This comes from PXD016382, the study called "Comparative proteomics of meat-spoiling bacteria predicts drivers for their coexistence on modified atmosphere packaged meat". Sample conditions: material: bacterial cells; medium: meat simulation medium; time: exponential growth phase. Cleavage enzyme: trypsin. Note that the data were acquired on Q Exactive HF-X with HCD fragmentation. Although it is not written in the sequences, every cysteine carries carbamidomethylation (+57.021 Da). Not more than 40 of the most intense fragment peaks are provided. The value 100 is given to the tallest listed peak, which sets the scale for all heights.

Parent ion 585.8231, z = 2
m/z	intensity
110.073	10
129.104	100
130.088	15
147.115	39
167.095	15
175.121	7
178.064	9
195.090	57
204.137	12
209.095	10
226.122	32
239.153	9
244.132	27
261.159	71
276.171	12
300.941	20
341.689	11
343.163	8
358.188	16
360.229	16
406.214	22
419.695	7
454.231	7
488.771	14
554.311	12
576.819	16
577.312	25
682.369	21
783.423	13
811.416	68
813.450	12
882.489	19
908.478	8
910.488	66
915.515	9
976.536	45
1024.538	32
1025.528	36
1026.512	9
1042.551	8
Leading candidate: GSGRPVQEVNK
Match probability: 99%
Modified residues: none; Formula: C48H83N17O17; Error: +14.0 ppm; Matched intensity: 64%; Cleavages seen: 6 of 10; Protein: Signal recognition particle protein (ffh, A0A1D2K7G6); Cleavage: one end was not made by the enzyme; Residues whose order the peaks leave open: G1-R4, P5-V6
Identified fragments: y1-H2O at 129.10; y1-NH3 at 130.09; y1 at 147.12; y2-NH3 at 244.13; y2 at 261.16; b7++ at 341.69; int. EVN at 343.16; b4 at 358.19; y3 at 360.23; b8++ at 406.21; b6 at 554.31; p-H2O++ at 576.82; p-NH3++ at 577.31; b7 at 682.37; a8 at 783.42; b8 at 811.42; y7 at 813.45; a9 at 882.49; b9 at 910.49; b10 at 1024.54